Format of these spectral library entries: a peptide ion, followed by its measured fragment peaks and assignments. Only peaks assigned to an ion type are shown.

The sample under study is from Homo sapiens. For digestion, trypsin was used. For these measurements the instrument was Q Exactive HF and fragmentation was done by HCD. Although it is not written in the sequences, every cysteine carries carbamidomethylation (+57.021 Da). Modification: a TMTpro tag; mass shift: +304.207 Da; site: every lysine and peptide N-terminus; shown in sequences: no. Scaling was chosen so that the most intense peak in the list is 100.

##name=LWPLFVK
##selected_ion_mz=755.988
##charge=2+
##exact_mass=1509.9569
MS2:
418.2990 [100] b1
907.5958 [51] y5
451.3208 [50] y1
604.3790 [43] b2
390.3039 [36] a1
305.2148 [29] whole tag
550.3891 [25] y2
697.4554 [21] y3
1093.6788 [19] y6
576.3835 [17] a2
814.5173 [10] b4
961.5897 [9] b5
358.2127 [8] internal PLF
810.5425 [6] y4
211.1449 [5] internal PL
1060.6571 [5] b6
457.2832 [3] internal PLFV
183.1502 [3] internal PL-CO
Estimated confidence: very strong

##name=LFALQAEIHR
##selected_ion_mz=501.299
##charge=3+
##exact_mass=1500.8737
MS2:
636.4051 [100] b3
565.3676 [77] b2
418.2989 [48] b1
625.3425 [47] y5
175.1192 [39] y1
120.0811 [30] immonium F
753.4013 [28] y6
110.0717 [26] immonium H
736.3757 [21] y6-NH3
554.3055 [21] y4
101.0714 [20] immonium Q
425.2622 [20] y3
749.4888 [17] b4
312.1780 [14] y2
390.3037 [12] a1
608.4096 [11] a3
305.2147 [9] whole tag
295.1512 [8] y2-NH3
537.3727 [7] a2
735.3904 [6] y6-H2O
866.4858 [6] y7
368.1987 [5] y6-H2O²⁺
242.1501 [5] internal LQ
368.6913 [4] y6-NH3²⁺
721.4952 [4] a4
251.1508 [4] internal IH
536.2960 [4] y4-H2O
408.2358 [3] y3-NH3
158.0928 [3] y1-NH3
608.3200 [3] y5-NH3
Estimated confidence: very strong

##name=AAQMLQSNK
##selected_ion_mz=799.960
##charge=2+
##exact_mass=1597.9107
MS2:
376.2522 [100] b1
575.3484 [90] b3
706.3891 [87] b4
451.3207 [85] y1
652.3964 [80] y3
305.2148 [76] whole tag
819.4734 [75] b5
447.2899 [57] b2
780.4554 [49] y4
947.5324 [48] b6
565.3641 [37] y2
893.5422 [36] y5
348.2569 [31] a1
1024.5791 [27] y6
763.4294 [24] y4-NH3
1148.6075 [23] b8
1223.6776 [23] y8
678.3938 [20] a4
1034.5681 [18] b7
547.3544 [16] a3
Estimated confidence: strong

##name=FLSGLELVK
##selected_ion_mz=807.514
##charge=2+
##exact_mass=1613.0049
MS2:
451.3203 [100] y1
452.2830 [68] b1
951.5486 [51] b6
565.3669 [41] b2
1064.6333 [35] b7
305.2145 [34] whole tag
1163.7045 [33] b8
550.3885 [30] y2
424.2896 [26] a1
709.4238 [22] b4
652.4002 [21] b3
822.5059 [21] b5
1049.6520 [20] y7
663.4728 [19] y3
792.5134 [19] y4
120.0811 [18] immonium F
1162.7340 [15] y8
962.6223 [14] y6
Estimated confidence: very strong